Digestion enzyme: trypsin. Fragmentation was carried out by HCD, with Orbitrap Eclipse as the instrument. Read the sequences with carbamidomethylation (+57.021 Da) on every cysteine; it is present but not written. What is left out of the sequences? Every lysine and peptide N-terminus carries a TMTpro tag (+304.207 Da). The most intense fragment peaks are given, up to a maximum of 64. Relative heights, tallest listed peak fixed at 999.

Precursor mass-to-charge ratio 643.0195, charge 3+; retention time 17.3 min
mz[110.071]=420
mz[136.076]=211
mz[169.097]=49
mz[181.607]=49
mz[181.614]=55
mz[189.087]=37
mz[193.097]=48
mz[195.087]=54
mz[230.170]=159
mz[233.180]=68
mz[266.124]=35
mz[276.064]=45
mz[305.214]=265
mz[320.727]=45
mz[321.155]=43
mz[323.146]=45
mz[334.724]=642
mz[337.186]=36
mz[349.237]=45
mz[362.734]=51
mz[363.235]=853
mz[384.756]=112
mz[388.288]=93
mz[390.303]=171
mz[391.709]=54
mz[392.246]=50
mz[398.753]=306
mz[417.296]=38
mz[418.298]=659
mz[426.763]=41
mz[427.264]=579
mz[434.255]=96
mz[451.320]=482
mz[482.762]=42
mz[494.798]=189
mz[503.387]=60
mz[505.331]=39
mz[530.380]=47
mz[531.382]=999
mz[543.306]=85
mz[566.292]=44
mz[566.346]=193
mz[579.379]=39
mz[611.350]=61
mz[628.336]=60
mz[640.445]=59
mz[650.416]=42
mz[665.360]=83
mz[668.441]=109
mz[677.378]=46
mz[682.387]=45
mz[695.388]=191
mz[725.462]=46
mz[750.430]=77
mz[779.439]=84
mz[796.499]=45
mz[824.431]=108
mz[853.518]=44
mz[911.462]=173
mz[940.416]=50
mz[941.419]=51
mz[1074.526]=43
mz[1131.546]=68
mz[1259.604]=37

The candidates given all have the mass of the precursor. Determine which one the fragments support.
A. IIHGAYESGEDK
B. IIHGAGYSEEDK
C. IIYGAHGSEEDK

B, that is, IIHGAGYSEEDK. b and y ion matches: 13 for A, 18 for B and 7 for C.

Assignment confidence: 0.99
Marked peaks: {"imm. H": 110.07, "imm. Y": 136.08, "internal HG": 195.09, "internal HGA": 266.12, "intact tag": 305.21, "internal HGAG": 323.15, "b3²⁺": 334.72, "b4²⁺": 363.24, "a1": 390.30, "b5²⁺": 398.75, "b1": 418.30, "b6²⁺": 427.26, "y1": 451.32, "a2": 503.39, "b2": 531.38, "b8-H2O²⁺": 543.31, "y2": 566.35, "a3": 640.45, "b3": 668.44, "y3-H2O": 677.38, "y3": 695.39, "b4": 725.46, "b5": 796.50, "y4": 824.43, "b6": 853.52, "y5": 911.46, "y6": 1074.53, "y7": 1131.55, "y9": 1259.60}